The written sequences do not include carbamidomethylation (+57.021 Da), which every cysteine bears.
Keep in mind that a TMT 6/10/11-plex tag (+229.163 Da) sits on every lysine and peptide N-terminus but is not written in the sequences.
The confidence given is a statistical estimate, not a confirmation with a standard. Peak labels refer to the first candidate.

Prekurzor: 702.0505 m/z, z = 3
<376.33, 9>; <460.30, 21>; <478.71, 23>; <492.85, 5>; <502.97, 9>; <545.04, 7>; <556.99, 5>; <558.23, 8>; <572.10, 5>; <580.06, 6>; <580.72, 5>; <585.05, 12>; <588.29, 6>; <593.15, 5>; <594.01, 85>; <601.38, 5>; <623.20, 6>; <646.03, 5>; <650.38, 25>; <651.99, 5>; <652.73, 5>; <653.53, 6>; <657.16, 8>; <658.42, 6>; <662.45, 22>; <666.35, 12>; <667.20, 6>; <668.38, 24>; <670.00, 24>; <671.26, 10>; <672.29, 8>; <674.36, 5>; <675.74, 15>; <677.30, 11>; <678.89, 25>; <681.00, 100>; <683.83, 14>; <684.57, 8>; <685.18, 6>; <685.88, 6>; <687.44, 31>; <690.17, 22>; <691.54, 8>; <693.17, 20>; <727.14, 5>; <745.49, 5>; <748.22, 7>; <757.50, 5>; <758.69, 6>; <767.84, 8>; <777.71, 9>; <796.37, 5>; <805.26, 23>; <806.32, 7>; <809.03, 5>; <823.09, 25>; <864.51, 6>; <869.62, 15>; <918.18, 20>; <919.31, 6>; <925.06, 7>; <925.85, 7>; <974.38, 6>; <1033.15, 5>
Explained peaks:
| m/z | ion |
|---|---|
| 594.01 | b9^2 |
| 650.38 | b10^2 |
| 678.89 | b11^2 |
| 823.09 | b13^2 |
| 670.00 | b11-H2O^2 |
| 805.26 | y7 |
| 662.45 | b16^3 |
| 460.30 | y4 |
| 869.62 | a6 |
| 585.05 | b9-H2O^2 |
| 666.35 | b4-NH3 |
| 806.32 | y7 isotope |
| 748.22 | y6 |
| 588.29 | y5 |
| 667.20 | b4-NH3 isotope |
Assignment: RLLALTSSDLGCQPSRT 99%
Mods: only the fixed ones; Monoisotopic mass: 2103.1309 Da; Precursor error: -0.6 ppm; Backbone bonds with an ion: 6 of 16; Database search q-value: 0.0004; From protein: Transmembrane protein 192 (TMEM192, Q8IY95); Organism: Homo sapiens; Order not shown by the fragments: R1-D9, P14-R16

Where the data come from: The sample under study is from Homo sapiens. Sample conditions: run type: fraction series; material: hiPSC-derived pancreatic endocrine cells and adult pancreatic islets (mixed in TMT pool); extract: basic pH reversed-phase peptide fraction. For digestion, trypsin was used. These are CID spectra acquired on Orbitrap Fusion. Fragments were measured at unit resolution, so match them within 0.5 m/z.